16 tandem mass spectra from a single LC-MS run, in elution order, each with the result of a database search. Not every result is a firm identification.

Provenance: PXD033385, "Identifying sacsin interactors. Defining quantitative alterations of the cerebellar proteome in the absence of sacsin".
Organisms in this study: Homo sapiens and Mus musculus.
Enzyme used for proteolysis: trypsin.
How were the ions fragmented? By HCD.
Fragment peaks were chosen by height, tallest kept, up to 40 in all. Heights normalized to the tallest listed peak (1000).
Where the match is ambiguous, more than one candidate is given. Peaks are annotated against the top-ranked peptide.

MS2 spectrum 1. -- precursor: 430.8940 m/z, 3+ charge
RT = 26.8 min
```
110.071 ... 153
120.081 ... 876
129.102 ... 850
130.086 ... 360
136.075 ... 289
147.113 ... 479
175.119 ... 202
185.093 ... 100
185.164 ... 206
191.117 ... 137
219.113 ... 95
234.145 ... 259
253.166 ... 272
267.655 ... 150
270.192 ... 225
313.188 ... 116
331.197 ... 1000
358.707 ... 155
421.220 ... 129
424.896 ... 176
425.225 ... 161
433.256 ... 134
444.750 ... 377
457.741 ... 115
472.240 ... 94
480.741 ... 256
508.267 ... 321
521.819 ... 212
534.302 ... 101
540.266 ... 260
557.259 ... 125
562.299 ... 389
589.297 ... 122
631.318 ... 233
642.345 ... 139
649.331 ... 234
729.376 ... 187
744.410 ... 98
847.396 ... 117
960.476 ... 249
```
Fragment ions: y_1+ +K 147.113 | y_2+ +S 234.145 | y_3+ +P 331.197 | y_6+ +LT(-18.01)D 642.345 | y_7+ +S 729.376 | y_10++ +RYE 589.297 | b_2+ +IR 270.192 | b_3+ +Y 433.256 | b_4+ +E 562.299 | b_5+ +S 649.331 | b_8+ +LT(-18.01)D 960.476 | b_8++ 480.741 | y_1-H2O+ 129.102 | y_1-NH3+ 130.086 | y_3-H2O+ 313.188 | b_2-NH3+ 253.166 | b_5-H2O+ 631.318 | b_6-H2O+ 744.410 | a_4+ 534.302 | p-H2O+++ 424.896 | int PS 185.093 | immonium Y 136.075
Peptide candidates: {"IRYESLT(-18.01)DPSK": "55%", "IRYESLTD(-18.01)PSK": "25%"}
Positional isomers that this scan does not fully resolve.

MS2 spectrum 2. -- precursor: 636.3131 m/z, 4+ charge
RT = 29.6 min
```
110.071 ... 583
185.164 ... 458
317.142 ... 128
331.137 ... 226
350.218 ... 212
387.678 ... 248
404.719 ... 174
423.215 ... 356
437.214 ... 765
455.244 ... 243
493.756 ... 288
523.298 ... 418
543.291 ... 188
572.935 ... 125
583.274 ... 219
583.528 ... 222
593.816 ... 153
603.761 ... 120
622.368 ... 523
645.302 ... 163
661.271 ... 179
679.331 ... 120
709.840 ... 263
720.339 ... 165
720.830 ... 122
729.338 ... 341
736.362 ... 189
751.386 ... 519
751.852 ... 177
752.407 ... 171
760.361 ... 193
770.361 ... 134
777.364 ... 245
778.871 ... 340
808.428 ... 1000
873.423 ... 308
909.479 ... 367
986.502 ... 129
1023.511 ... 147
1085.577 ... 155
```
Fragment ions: y_4+ 523.298 | y_5+ +V 622.368 | y_7+ +GE 808.428 | y_7++ 404.719 | y_8+ +T 909.479 | y_8++ 455.244 | y_13++ 729.338 | y_14++ +V 778.871 | y_21+++ 777.364 | y_21++++ 583.274 | b_3+ +VLH 350.218 | b_7+ 736.362 | b_8+ +H 873.423 | b_8++ 437.214 | b_9+ +I 986.502 | b_9++ 493.756 | b_10+ +V 1085.577 | b_10++ 543.291 | b_11++ +T 593.816 | b_13++ +CE 709.840 | b_14++ +T 760.361 | y_13-H2O++ 720.339 | y_13-NH3++ 720.830 | y_14-NH3++ 770.361 | a_2+ 185.164 | immonium H 110.071 | y_21++++ M+1 583.528
Peptide candidates: {"VLHEAEGHIVTCETNTGEVYRGK": "99%"}
Molecular formula: C108H172N32O37S; Cleavages seen: 13 of 22; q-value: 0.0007

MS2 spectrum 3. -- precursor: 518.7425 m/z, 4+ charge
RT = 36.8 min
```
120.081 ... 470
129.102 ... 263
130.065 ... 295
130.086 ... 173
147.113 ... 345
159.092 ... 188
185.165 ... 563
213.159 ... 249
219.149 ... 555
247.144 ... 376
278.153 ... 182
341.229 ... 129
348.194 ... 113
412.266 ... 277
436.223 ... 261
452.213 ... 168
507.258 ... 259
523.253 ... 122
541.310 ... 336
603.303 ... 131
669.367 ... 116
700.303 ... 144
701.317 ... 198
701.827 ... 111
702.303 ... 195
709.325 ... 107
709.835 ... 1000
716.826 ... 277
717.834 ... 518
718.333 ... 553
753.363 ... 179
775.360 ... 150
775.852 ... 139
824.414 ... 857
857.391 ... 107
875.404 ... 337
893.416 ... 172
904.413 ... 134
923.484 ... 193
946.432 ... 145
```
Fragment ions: y_1+ +K 147.113 | y_2+ +M 278.153 | y_4+ +SA 436.223 | y_5+ +A 507.258 | y_12++ 702.303 | b_3+ +ARL 341.229 | b_4+ +A 412.266 | b_5+ +E 541.310 | b_6+ +Q 669.367 | b_12++ 709.835 | y_1-H2O+ 129.102 | y_1-NH3+ 130.086 | b_12-NH3++ 701.317
Peptide candidates: {"ARLAEQAERYDDM(+15.99)ASAMK": "85%"}
Molecular formula: C84H138N26O31S2; Cleavages seen: 9 of 17

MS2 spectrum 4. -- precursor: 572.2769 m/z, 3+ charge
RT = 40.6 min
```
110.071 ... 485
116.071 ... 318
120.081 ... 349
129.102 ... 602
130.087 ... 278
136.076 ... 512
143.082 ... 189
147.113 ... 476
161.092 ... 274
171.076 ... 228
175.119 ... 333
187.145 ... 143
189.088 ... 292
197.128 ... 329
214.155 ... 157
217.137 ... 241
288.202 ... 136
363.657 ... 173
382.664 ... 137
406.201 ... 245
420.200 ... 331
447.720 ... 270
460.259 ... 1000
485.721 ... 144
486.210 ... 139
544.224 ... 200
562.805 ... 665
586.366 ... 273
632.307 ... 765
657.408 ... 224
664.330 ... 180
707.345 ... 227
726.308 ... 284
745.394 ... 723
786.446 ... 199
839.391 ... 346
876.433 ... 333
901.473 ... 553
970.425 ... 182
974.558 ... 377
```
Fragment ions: y_1+ +K 147.113 | y_4+ +PCL 460.259 | y_6+ +GD 632.307 | y_7+ +L 745.394 | y_8+ +M 876.433 | b_6+ 726.308 | b_6++ 363.657 | b_7+ +L 839.391 | b_7++ 420.200 | b_8+ +M 970.425 | b_8++ 485.721 | y_1-H2O+ 129.102 | y_1-NH3+ 130.087 | immonium H 110.071
Peptide candidates: {"DSKHEELMLGDPCLK": "90%"}
Molecular formula: C72H119N19O25S2; Cleavages seen: 6 of 14; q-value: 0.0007; Taxon: Mus musculus

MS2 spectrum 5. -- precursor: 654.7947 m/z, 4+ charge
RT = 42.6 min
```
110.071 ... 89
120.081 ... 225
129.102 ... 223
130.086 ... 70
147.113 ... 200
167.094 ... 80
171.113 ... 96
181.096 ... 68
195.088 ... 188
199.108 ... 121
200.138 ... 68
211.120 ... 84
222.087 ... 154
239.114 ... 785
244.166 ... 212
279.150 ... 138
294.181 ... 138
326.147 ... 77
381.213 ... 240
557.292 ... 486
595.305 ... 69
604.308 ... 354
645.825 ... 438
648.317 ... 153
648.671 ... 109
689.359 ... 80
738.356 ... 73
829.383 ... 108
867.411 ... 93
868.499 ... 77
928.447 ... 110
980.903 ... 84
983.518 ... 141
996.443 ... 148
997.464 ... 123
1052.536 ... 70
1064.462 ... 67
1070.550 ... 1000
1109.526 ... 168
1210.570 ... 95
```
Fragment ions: y_1+ +K 147.113 | y_2+ +P 244.166 | y_5+ +PSE 557.292 | y_5++ 279.150 | b_17++ 980.903 | y_1-H2O+ 129.102 | y_1-NH3+ 130.086 | immonium F 120.081
Peptide candidates: {"YKDSAQKDDMIFEDCGNVPSEPK": "60%"}

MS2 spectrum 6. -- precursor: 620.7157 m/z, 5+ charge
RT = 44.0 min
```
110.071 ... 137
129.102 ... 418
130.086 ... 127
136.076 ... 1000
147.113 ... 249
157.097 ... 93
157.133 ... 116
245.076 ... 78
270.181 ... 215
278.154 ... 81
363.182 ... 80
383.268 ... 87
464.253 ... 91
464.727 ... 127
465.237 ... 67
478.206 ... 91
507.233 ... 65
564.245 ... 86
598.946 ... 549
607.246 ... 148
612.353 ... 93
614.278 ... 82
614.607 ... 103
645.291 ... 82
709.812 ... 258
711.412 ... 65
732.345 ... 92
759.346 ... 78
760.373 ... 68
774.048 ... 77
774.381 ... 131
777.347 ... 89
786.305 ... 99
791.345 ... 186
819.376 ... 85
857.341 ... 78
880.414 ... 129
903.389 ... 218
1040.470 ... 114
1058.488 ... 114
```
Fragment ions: y_1+ +K 147.113 | y_8+ 880.414 | b_7+ 760.373 | y_1-H2O+ 129.102 | y_1-NH3+ 130.086 | a_2+ 157.133 | immonium H 110.071 | immonium Y 136.076
Peptide candidates: {"ALSDHHVYLEGTLLKPNMVTPGHAC(+57.02)T(-18.01)QK": "30%"}

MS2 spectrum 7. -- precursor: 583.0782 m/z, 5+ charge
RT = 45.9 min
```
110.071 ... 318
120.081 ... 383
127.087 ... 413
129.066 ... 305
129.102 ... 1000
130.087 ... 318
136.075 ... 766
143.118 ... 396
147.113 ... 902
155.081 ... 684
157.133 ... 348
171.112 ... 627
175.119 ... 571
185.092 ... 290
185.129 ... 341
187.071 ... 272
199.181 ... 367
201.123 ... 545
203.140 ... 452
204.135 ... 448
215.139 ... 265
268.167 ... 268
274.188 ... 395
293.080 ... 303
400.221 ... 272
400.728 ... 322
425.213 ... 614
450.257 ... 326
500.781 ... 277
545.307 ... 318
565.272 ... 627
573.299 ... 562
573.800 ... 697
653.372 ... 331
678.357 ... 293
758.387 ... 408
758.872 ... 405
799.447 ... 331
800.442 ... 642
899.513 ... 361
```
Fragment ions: y_1+ +R 175.119 | y_3+ +SY 425.213 | y_6+ +PGV 678.357 | b_2+ +GP 155.081 | b_3+ +I 268.167 | a_2+ 127.087 | immonium H 110.071 | immonium Y 136.075
Peptide candidates: {"GPILMELQTYRYHGHSM(+15.99)SDPGVSYR selected as M+1": "35%", "GPILM(+15.99)ELQTYRYHGHSMSDPGVSYR selected as M+1": "15%"}
Positional isomers that this scan does not fully resolve.

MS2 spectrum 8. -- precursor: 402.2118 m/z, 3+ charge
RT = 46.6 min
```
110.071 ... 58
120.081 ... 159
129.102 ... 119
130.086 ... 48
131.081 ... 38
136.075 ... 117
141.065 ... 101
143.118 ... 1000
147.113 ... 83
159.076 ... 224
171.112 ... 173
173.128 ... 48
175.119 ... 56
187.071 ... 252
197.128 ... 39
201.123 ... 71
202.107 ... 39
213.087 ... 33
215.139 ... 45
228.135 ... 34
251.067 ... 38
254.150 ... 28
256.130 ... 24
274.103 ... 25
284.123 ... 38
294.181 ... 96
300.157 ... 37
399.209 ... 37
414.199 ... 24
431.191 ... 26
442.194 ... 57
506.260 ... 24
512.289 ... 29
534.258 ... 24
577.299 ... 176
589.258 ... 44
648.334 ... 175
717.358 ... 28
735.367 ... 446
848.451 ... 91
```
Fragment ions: y_1+ +K 147.113 | y_2+ +F 294.181 | y_4+ +T(-18.01)E 506.260 | y_5+ +A 577.299 | y_6+ +A 648.334 | y_7+ +S 735.367 | y_8+ +I 848.451 | b_2+ +GL 171.112 | b_3+ +G 228.135 | y_1-H2O+ 129.102 | y_1-NH3+ 130.086 | y_7-H2O+ 717.358 | a_2+ 143.118 | int SA-CO 131.081 | int SA-H2O 141.065 | int SA 159.076 | int IS-CO 173.128 | int GE 187.071 | int IS 201.123 | int T(-18.01)E 213.087 | int AT(-18.01)E 284.123 | int LGE 300.157 | int AT(-18.01)EF 431.191 | immonium F 120.081
Peptide candidates: {"GLGEISAAT(-18.01)EFK": "65%", "GLGEISAATE(-18.01)FK": "25%"}
Positional isomers that this scan does not fully resolve.

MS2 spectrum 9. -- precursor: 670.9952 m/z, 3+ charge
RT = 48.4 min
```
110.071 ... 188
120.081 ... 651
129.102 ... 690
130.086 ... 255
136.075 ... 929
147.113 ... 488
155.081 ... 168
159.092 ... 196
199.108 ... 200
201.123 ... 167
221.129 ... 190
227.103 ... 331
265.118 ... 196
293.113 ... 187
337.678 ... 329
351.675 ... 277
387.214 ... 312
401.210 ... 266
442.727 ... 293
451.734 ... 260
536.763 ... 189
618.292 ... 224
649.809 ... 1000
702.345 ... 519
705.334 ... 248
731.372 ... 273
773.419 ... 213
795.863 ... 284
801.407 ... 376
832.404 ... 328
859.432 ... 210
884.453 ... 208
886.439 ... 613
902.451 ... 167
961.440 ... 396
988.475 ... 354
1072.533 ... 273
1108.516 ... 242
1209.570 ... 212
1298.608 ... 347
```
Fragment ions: y_1+ +K 147.113 | y_7+ 832.404 | y_8+ +E 961.440 | y_9+ +F 1108.516 | y_10+ +T 1209.570 | b_6+ 702.345 | b_6++ 351.675 | b_7+ +V 801.407 | b_7++ 401.210 | b_8+ +T 902.451 | b_8++ 451.734 | y_1-H2O+ 129.102 | y_1-NH3+ 130.086 | b_8-H2O+ 884.453 | b_8-H2O++ 442.727 | a_7+ 773.419 | immonium H 110.071 | immonium F 120.081
Peptide candidates: {"HRGFGFVTFENEDVVEK selected as M+1": "90%"}
Molecular formula: C91H132N24O28; Cleavages seen: 6 of 16; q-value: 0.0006

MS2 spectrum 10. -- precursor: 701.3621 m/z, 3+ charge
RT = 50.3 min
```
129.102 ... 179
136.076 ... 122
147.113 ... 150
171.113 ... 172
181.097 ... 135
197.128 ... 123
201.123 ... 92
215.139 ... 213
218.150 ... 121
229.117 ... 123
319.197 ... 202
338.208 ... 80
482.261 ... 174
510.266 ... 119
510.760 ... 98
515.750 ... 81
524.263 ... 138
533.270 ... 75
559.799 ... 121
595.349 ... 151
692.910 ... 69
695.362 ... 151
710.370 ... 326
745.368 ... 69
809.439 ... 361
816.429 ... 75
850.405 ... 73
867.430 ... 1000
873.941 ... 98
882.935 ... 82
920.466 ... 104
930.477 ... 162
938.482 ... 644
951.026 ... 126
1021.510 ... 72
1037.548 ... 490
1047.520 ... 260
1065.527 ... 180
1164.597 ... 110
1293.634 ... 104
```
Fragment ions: -
Peptide candidates: no peptide assigned

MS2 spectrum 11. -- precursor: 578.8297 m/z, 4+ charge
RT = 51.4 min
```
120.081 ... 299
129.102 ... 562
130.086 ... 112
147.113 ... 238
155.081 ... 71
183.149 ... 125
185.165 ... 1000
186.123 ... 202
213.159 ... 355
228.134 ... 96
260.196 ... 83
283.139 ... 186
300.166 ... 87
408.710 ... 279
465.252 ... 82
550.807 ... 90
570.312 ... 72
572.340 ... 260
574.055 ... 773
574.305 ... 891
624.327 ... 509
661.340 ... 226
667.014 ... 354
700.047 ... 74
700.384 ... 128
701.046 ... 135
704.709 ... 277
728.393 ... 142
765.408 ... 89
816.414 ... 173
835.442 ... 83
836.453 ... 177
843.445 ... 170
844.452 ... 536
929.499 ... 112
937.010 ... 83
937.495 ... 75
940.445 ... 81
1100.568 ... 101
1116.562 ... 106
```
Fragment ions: -
Peptide candidates: unassigned

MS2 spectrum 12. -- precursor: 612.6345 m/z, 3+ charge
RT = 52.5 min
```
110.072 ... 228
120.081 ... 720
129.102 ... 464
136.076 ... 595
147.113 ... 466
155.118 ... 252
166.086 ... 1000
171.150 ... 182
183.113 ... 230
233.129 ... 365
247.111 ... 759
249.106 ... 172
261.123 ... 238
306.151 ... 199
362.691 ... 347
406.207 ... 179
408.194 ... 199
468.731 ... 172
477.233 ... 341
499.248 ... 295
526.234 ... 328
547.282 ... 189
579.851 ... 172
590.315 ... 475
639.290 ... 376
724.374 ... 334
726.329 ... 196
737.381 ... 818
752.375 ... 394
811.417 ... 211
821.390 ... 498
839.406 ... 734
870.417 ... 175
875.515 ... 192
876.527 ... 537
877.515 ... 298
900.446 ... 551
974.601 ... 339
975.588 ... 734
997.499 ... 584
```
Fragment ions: y_1+ +K 147.113 | y_4+ +NTS(+27.99) 477.233 | y_5+ +I 590.315 | y_6+ +F 737.381 | y_7+ +Y 900.446 | y_8+ +P 997.499 | y_8++ 499.248 | b_5+ 639.290 | b_6+ +I 752.375 | b_7+ +S 839.406 | b_8++ +P 468.731 | y_1-H2O+ 129.102 | b_7-H2O+ 821.390 | a_6+ 724.374 | int PY-CO 233.129 | int PY 261.123 | int PYF 408.194 | immonium F 120.081 | immonium Y 136.076
Peptide candidates: {"FDRGYISPYFINTS(+27.99)K": "65%", "FDRGYISPYFINT(+27.99)SK": "25%"}
Positional isomers that this scan does not fully resolve.

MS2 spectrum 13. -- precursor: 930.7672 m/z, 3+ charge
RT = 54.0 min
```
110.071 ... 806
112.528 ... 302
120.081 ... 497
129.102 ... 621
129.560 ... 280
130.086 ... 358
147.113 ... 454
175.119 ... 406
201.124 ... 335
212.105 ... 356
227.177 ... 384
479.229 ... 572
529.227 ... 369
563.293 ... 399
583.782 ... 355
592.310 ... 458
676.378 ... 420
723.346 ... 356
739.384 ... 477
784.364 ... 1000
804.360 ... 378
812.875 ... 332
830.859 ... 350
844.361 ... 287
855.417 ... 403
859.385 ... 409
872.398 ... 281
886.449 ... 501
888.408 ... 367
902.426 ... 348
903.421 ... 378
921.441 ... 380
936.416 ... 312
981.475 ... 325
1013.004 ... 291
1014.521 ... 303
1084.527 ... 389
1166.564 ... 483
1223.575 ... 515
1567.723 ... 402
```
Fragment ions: y_1+ +K 147.113 | y_4+ +C(+57.02)TA 479.229 | y_5+ +I 592.310 | y_6+ +F 739.384 | y_7+ +F 886.449 | y_8+ +Q 1014.521 | y_14+ 1567.723 | y_14++ 784.364 | y_15++ +G 812.875 | b_6+ 563.293 | b_7+ +L 676.378 | b_10+ +SM(+15.99)A 981.475 | b_12+ +NA 1166.564 | b_12++ 583.782 | b_13+ +G 1223.575 | y_1-H2O+ 129.102 | y_1-NH3+ 130.086 | y_2-NH3+ 201.124 | y_9-NH3+ 1084.527 | y_15-NH3++ 804.360 | int GPG 212.105 | int IL 227.177 | immonium H 110.071 | immonium F 120.081
Peptide candidates: {"HTGPGILSM(+15.99)ANAGPN(-17.03)TNGSQFFIC(+57.02)TAK": "15%", "HTGPGILSM(+15.99)ANAGPNTN(-17.03)GSQFFIC(+57.02)TAK": "15%"}
Positional isomers that this scan does not fully resolve.

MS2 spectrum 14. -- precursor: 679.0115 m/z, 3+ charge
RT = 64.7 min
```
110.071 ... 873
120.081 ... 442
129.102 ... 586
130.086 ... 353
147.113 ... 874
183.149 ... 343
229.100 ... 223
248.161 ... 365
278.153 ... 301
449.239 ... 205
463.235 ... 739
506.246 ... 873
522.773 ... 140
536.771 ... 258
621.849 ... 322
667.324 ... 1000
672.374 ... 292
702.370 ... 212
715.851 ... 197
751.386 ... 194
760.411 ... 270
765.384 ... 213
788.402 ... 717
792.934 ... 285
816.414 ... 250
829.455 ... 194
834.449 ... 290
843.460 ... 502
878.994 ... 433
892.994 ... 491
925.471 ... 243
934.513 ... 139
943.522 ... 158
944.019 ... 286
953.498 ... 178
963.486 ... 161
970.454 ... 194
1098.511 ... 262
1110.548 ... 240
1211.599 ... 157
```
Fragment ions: y_1+ +K 147.113 | y_2+ +M 278.153 | y_4+ +PM 506.246 | y_6+ +PV 702.370 | y_7+ +N 816.414 | y_8+ +F 963.486 | y_9+ +F 1110.548 | b_7+ 788.402 | b_8+ +H 925.471 | b_8++ 463.235 | b_9++ +F 536.771 | b_11++ +FN 667.324 | b_12++ +P 715.851 | b_13++ +V 765.384 | y_1-H2O+ 129.102 | y_1-NH3+ 130.086 | a_7+ 760.411 | int PM 229.100 | immonium H 110.071 | immonium F 120.081
Peptide candidates: {"QDRFAGLHFFNPVPMMK": "90%"}
Molecular formula: C94H139N25O22S2; Cleavages seen: 9 of 16

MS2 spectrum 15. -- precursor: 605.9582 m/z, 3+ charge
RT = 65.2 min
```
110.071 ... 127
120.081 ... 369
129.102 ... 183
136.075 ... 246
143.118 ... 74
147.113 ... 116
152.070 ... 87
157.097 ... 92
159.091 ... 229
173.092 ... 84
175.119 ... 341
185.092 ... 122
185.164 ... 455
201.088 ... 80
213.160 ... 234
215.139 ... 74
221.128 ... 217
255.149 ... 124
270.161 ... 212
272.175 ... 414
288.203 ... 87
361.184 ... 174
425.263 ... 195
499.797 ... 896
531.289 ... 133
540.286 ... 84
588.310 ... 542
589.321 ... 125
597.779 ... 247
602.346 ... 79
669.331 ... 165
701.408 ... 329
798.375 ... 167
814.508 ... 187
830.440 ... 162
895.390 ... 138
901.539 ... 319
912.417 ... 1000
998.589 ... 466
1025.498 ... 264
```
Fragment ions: y_1+ +R 175.119 | y_3+ +GE 361.184 | y_5+ +GL 531.289 | y_6+ +G 588.310 | y_8+ +EL 830.440 | y_11++ +AYI 589.321 | immonium F 120.081 | immonium Y 136.075
Peptide candidates: {"MDFQNAYIELGGLGER selected as M+3": "80%"}

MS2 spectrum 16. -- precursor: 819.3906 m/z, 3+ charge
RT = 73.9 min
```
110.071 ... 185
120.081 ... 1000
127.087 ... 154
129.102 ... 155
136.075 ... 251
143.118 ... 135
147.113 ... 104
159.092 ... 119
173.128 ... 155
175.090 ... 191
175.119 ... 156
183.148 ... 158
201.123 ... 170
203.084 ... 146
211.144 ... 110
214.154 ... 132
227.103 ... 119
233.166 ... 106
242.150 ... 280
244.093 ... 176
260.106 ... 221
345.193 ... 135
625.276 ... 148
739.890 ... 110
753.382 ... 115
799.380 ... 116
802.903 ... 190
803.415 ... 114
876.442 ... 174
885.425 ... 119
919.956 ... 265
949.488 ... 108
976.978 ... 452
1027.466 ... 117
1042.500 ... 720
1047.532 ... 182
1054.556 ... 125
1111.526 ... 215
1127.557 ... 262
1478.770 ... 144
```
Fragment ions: y_1+ +R 175.119 | y_13++ 753.382 | y_14++ +V 802.903 | y_15++ +F 876.442 | y_17++ +NS 976.978 | y_18++ +M 1042.500 | y_20++ +GI 1127.557 | b_2+ +AM 203.084 | b_3+ +G 260.106 | b_16++ 919.956 | a_2+ 175.090 | int IAG 242.150 | immonium F 120.081
Peptide candidates: {"AMGIMNSFVNDIFERIAGEAS(+27.99)R": "30%"}